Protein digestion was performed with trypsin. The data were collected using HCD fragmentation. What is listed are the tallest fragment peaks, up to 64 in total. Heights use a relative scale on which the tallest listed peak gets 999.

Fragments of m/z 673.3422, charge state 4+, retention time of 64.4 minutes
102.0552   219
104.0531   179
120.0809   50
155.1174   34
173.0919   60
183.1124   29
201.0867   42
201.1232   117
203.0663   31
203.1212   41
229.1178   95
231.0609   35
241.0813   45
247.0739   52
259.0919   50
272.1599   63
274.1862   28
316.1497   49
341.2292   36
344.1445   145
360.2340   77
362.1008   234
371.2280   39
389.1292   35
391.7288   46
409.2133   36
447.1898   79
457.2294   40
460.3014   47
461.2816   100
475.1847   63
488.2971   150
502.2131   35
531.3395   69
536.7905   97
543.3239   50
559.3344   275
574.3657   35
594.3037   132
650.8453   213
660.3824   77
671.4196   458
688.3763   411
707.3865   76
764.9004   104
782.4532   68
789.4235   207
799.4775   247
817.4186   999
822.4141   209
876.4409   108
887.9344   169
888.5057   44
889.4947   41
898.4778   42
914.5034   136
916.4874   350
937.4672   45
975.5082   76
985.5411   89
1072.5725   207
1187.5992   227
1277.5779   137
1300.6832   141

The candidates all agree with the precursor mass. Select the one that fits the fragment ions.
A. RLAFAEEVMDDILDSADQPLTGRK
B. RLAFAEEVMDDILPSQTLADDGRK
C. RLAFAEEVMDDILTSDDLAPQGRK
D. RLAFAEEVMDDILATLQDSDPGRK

Answer: A
How many b and y ions match? 26 for A, 18 for B, 18 for C and 18 for D.

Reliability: very high
Annotated peaks: {"immonium E": 102.0552, "immonium M": 104.0531, "immonium F": 120.0809, "internal AE-CO": 173.0919, "internal AE": 201.0867, "internal EV-CO": 201.1232, "internal DS": 203.0663, "internal EV": 229.1178, "internal DD": 231.0609, "internal EE-H2O": 241.0813, "internal MD": 247.0739, "internal EE": 259.0919, "internal LTG": 272.1599, "internal LDS": 316.1497, "b3": 341.2292, "internal DDI": 344.1445, "y3": 360.2340, "internal MDD": 362.1008, "internal DSAD": 389.1292, "y7-NH3(2+)": 391.7288, "b7(2+)": 409.2133, "internal DDIL": 457.2294, "a4": 460.3014, "y4": 461.2816, "internal EVMD": 475.1847, "b4": 488.2971, "a5": 531.3395, "y10(2+)": 536.7905, "b5": 559.3344, "y5": 574.3657, "y11(2+)": 594.3037, "y12(2+)": 650.8453, "a6": 660.3824, "y6": 671.4196, "b6": 688.3763, "y13(2+)": 707.3865, "y14(2+)": 764.9004, "y7-NH3": 782.4532, "a7": 789.4235, "y7": 799.4775, "b7": 817.4186, "y15(2+)": 822.4141, "y16(2+)": 887.9344, "b8-H2O": 898.4778, "y8": 914.5034, "b8": 916.4874, "y17(2+)": 937.4672, "y9": 985.5411, "y10": 1072.5725, "y11": 1187.5992, "b11": 1277.5779, "y12": 1300.6832}